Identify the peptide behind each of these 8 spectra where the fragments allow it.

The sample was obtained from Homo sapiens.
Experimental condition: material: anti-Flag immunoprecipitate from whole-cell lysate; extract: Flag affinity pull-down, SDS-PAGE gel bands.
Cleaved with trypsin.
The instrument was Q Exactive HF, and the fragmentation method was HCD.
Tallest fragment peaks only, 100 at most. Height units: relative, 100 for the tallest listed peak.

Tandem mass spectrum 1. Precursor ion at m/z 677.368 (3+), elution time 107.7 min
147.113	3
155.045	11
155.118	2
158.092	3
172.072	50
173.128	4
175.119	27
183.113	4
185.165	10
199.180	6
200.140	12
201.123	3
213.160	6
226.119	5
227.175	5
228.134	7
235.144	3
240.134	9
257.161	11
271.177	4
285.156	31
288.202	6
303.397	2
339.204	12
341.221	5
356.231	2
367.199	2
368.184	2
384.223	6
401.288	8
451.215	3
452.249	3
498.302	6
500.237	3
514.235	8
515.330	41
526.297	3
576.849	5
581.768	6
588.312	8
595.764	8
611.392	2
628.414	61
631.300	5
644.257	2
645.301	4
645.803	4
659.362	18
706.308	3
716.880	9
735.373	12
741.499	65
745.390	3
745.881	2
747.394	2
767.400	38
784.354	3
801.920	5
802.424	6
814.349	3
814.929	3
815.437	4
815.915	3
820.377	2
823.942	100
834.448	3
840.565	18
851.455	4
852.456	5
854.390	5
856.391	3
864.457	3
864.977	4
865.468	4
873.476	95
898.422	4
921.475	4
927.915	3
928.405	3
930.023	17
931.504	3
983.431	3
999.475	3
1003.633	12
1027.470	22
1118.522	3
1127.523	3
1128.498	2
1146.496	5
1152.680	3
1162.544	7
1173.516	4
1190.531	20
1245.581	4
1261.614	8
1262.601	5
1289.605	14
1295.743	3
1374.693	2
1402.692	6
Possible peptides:
* GNIVLTDYEYVILNILR + a sodium ion in place of a proton (+21.982 Da) (site open): good, 90%
Taxon: Homo sapiens
Peak assignments: 823.942 -> y13++, 873.476 -> y14++, 741.499 -> y6, 628.414 -> y5, 172.072 -> b2, 515.330 -> y4, 767.400 -> y12++, 285.156 -> b3, 175.119 -> y1, 1027.470 -> b9, 1190.531 -> b10, 840.565 -> y7, 930.023 -> y15++, 1289.605 -> b11, 200.140 -> NI-CO internal, 1003.633 -> y8, 257.161 -> a3, 155.045 -> b2-NH3, 185.165 -> IV-CO internal, 716.880 -> y11++, 401.288 -> y3, 1261.614 -> a11, 1162.544 -> a10, 228.134 -> NI internal, 384.223 -> b4, 213.160 -> IV internal, 199.180 -> IL-CO internal, 498.302 -> y4-NH3, 288.202 -> y2, 1402.692 -> b12, 341.221 -> ILN internal, 227.175 -> IL internal, 815.437 -> y13-NH3++, 1173.516 -> b10-NH3, 271.177 -> y2-NH3, 898.422 -> b8, 814.929 -> y13-H2O++, 999.475 -> a9, 1295.743 -> y10, 451.215 -> VLTD(na) internal, 158.092 -> y1-NH3, 367.199 -> b4-NH3, 1374.693 -> a12, 356.231 -> a4, 611.392 -> y5-NH3

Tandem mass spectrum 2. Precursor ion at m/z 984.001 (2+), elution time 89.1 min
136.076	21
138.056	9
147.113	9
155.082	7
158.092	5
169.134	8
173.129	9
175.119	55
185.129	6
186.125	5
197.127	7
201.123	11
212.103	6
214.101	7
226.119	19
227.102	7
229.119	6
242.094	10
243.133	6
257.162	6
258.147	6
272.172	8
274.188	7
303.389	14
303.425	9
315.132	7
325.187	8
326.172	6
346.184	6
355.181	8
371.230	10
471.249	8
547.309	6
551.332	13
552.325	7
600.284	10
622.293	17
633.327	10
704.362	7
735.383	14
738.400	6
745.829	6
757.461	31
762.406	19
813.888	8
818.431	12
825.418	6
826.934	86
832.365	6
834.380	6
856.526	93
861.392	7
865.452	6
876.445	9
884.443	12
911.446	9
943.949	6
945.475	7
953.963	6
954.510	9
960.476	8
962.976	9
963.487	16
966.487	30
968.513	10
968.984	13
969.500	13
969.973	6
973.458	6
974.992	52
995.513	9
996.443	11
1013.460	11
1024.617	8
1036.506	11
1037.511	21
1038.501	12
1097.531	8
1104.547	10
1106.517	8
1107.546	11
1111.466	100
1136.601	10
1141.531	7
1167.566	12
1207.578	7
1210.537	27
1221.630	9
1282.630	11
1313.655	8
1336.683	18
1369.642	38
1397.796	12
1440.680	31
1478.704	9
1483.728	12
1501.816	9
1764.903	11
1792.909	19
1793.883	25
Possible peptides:
* AQDEAFALQDVPLSSVVR with a sodium ion in place of a proton (+21.982 Da); the site is not settled: good, 90%
Taxon: Homo sapiens
Peak assignments: 1111.466 -> b10, 856.526 -> y8, 826.934 -> y15++, 175.119 -> y1, 974.992 -> p-H2O++, 757.461 -> y7, 1210.537 -> b11, 884.443 -> y16++, 818.431 -> y15-NH3++, 996.443 -> b9, 274.188 -> y2, 315.132 -> b3, 257.162 -> y2-NH3, 158.092 -> y1-NH3

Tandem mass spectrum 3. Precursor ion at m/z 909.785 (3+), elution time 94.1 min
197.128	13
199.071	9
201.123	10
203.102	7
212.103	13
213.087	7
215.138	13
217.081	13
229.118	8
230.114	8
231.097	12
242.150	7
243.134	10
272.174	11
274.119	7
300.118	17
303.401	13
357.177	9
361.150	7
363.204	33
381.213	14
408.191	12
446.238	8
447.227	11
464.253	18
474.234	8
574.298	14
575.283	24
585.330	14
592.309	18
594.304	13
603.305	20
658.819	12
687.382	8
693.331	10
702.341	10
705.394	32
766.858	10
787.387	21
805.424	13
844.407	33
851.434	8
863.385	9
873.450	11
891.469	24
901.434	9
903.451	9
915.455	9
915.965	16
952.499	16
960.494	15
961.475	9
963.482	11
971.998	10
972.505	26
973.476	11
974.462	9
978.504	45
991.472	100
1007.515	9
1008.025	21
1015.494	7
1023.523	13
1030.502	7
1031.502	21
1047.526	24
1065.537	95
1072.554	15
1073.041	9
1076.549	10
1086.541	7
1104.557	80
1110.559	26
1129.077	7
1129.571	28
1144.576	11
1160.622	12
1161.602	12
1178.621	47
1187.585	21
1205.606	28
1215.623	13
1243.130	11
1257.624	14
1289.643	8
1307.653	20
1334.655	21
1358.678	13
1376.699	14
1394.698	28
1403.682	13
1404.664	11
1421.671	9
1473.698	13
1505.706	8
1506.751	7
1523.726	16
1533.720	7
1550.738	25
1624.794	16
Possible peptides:
* LENLNEAIEEDIVQ(deam)SVLRPTNC(pam)R: speculative, 35%
* LENLNEAIEEDIVQSVLRPTN(deam)C(pam)R: speculative, 30%
Peak assignments under the best match: 1129.571 -> y19++, 972.505 -> y16++, 1008.025 -> y17++, 1307.653 -> y22++, 915.965 -> y15++, 1072.554 -> y18++, 215.138 -> a2, 1243.130 -> y21++, 963.482 -> y16-H2O++, 243.134 -> b2, 357.177 -> b3, 851.434 -> y14++, 274.119 -> y4-NH3++

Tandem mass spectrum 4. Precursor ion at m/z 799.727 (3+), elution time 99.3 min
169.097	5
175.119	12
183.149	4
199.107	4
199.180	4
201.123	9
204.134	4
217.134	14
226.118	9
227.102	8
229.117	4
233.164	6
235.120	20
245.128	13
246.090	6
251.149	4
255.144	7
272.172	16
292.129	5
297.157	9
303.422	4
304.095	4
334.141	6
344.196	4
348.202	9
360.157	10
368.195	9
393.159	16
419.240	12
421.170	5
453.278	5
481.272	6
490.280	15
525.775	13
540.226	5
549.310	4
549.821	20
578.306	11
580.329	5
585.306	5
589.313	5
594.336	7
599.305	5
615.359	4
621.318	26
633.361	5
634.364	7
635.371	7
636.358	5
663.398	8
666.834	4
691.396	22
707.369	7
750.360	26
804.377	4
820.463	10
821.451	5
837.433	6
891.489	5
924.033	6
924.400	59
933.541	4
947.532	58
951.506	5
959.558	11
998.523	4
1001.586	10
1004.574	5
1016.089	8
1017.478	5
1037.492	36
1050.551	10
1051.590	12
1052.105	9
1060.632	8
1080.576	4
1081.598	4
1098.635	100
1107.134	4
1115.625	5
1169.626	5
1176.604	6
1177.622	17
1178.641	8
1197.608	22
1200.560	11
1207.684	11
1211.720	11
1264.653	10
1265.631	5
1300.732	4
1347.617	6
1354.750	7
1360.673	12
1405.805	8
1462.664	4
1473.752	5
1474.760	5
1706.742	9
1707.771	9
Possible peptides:
* PFVPHIPFDFYLC(pam)EMAFPR: firm, 99%
Calculated mass: 2396.1486 Da
Taxon: Homo sapiens
Peak assignments: 924.400 -> y7, 1037.492 -> y8, 750.360 -> y6, 621.318 -> y5, 1197.608 -> b10, 691.396 -> b6, 272.172 -> y2, 490.280 -> y4, 217.134 -> a2, 245.128 -> b2, 525.775 -> b9++, 175.119 -> y1, 1360.673 -> b11, 419.240 -> y3, 1200.560 -> y9, 578.306 -> b5, 1050.551 -> b9, 360.157 -> PFD internal, 348.202 -> PHI internal, 1706.742 -> y13, 663.398 -> a6, 255.144 -> y2-NH3, 1347.617 -> y10, 599.305 -> b10++, 1474.760 -> b12 isotope, 1473.752 -> b12, 1462.664 -> y11, 344.196 -> b3

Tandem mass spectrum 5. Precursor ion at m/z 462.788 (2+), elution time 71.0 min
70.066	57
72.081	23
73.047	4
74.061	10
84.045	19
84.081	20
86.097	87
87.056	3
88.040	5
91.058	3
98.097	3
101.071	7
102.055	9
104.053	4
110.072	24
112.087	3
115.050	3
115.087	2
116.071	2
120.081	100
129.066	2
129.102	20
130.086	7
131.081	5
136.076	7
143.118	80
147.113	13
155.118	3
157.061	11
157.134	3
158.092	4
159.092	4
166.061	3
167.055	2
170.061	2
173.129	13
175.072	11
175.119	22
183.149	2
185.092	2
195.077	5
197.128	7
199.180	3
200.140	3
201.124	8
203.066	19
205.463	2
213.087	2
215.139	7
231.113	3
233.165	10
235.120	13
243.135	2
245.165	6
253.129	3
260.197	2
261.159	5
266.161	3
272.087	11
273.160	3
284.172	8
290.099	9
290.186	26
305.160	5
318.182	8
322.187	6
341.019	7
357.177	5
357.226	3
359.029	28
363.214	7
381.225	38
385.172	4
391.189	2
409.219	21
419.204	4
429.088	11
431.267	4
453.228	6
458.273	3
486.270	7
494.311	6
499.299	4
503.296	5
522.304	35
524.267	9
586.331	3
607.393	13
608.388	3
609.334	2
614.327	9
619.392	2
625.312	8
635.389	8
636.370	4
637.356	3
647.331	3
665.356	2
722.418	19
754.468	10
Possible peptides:
* (cam)-LFLLPHK: fair, 75%
Peak assignments: 120.081 -> F immonium, 86.097 -> L/I immonium, 143.118 -> a1, 70.066 -> P immonium, 381.225 -> y3, 290.186 -> a2, 110.072 -> H immonium, 129.102 -> y1-H2O, 84.081 -> K-NH3 immonium, 235.120 -> PH internal, 607.393 -> y5, 147.113 -> y1, 754.468 -> y6, 233.165 -> FL-CO internal, 318.182 -> b2, 284.172 -> y2, 363.214 -> y3-H2O, 130.086 -> y1-NH3, 494.311 -> y4, 261.159 -> FL internal, 431.267 -> b3, 266.161 -> y2-H2O

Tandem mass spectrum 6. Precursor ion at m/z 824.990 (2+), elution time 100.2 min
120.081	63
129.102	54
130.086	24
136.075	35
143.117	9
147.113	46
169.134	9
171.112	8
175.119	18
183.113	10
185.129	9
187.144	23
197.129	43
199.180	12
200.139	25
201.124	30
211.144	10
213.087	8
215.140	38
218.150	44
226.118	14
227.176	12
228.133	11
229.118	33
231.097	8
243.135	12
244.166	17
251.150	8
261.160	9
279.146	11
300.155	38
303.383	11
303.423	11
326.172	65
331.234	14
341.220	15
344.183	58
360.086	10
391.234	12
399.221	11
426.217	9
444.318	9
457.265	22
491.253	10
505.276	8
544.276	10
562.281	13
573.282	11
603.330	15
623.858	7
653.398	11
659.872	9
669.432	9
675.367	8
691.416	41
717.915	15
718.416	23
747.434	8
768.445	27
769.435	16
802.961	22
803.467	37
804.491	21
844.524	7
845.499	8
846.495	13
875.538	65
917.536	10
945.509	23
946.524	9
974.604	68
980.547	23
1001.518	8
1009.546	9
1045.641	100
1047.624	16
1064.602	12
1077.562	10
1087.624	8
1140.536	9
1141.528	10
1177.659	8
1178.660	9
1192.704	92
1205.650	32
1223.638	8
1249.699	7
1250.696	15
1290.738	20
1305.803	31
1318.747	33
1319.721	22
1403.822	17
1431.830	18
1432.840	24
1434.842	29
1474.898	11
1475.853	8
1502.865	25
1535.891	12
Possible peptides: no confident match

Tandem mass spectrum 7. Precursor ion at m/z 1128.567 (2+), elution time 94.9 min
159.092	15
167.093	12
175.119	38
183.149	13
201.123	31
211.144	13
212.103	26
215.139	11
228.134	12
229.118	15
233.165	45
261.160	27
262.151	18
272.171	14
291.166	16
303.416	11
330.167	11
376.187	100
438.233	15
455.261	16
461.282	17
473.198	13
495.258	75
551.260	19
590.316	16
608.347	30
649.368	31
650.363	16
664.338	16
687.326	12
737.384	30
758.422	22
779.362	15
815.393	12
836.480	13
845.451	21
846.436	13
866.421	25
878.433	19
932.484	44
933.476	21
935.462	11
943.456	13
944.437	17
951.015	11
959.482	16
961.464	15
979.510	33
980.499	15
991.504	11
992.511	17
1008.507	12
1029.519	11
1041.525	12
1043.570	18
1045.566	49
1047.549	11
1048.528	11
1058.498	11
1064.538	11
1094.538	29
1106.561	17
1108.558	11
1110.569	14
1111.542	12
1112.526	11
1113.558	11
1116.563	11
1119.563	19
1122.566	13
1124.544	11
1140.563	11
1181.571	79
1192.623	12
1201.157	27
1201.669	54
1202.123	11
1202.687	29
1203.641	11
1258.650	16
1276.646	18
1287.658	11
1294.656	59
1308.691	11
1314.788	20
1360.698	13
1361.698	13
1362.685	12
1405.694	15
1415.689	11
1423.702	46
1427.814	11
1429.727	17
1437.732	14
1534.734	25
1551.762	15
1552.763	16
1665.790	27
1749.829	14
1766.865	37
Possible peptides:
* FIDITNQEISDLEEIGFGSK via the M+1 peak: firm, 99%
Calculated mass: 2254.1005 Da
Taxon: Homo sapiens
Peak assignments: 376.187 -> b3, 1181.571 -> y11, 495.258 -> y5, 1294.656 -> y12, 1423.702 -> y13, 233.165 -> a2, 1766.865 -> y16, 979.510 -> y9, 201.123 -> IS internal, 608.347 -> y6, 737.384 -> y7, 1094.538 -> y10, 261.160 -> b2, 1665.790 -> y15, 1534.734 -> y14-NH3, 866.421 -> y8, 1119.563 -> p-NH3++, 1276.646 -> y12-H2O, 944.437 -> b8-NH3, 291.166 -> y3, 590.316 -> b5, 1552.763 -> y14 isotope, 961.464 -> b8, 1405.694 -> y13-H2O, 229.118 -> ID internal, 438.233 -> y4, 1551.762 -> y14, 1749.829 -> y16-NH3, 943.456 -> b8-H2O, 473.198 -> TNQE internal, 687.326 -> b6-NH3, 815.393 -> b7-NH3, 215.139 -> IT internal, 330.167 -> DIT internal

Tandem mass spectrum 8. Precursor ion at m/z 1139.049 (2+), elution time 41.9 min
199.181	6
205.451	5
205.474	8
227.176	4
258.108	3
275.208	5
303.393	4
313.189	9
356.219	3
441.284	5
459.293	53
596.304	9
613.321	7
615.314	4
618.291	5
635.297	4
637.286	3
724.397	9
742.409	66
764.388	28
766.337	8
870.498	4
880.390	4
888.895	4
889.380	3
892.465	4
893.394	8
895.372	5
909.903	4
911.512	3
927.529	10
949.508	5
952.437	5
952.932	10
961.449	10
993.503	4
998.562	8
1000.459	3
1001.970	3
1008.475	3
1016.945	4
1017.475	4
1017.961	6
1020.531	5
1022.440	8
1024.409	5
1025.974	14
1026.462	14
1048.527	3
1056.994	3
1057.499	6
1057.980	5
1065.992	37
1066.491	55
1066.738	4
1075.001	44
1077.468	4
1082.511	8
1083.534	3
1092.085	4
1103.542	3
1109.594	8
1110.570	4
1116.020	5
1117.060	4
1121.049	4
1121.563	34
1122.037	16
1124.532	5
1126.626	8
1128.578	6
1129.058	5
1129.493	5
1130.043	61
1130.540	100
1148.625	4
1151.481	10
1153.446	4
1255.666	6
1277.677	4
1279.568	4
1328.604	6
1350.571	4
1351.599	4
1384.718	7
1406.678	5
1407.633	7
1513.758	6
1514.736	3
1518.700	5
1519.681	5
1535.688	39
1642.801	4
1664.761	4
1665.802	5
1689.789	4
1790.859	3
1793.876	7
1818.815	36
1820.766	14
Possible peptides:
* ILEQEEEEEQAGKPGEPSKK with a sodium ion in place of a proton (+21.982 Da) (unlocalised): good, 90%
Taxon: Homo sapiens
Peak assignments: 1130.540 -> p-NH3++, 742.409 -> y7, 1130.043 -> p-H2O++, 1066.491 -> b19++ isotope, 459.293 -> y4, 1535.688 -> b13, 1065.992 -> b19++, 1818.815 -> b16, 1025.974 -> y18++, 952.932 -> y17-NH3++, 927.529 -> y9, 961.449 -> y17++, 1151.481 -> b9, 313.189 -> PSK internal, 596.304 -> b5-NH3, 724.397 -> y7-H2O, 1022.440 -> b8, 998.562 -> y10, 893.394 -> b7, 1109.594 -> y11-NH3, 1126.626 -> y11, 1082.511 -> y19++, 1384.718 -> y13, 613.321 -> b5, 1057.499 -> b19-NH3++, 199.181 -> a2, 1255.666 -> y12, 1513.758 -> y14, 952.437 -> y17-H2O++, 441.284 -> y4-H2O, 275.208 -> y2, 1689.789 -> b15, 870.498 -> y8, 1664.761 -> y15, 1016.945 -> y18-H2O++, 1350.571 -> b11, 227.176 -> b2, 909.903 -> b16++, 888.895 -> y16-NH3++, 356.219 -> b3, 258.108 -> EQ internal, 1056.994 -> b19-H2O++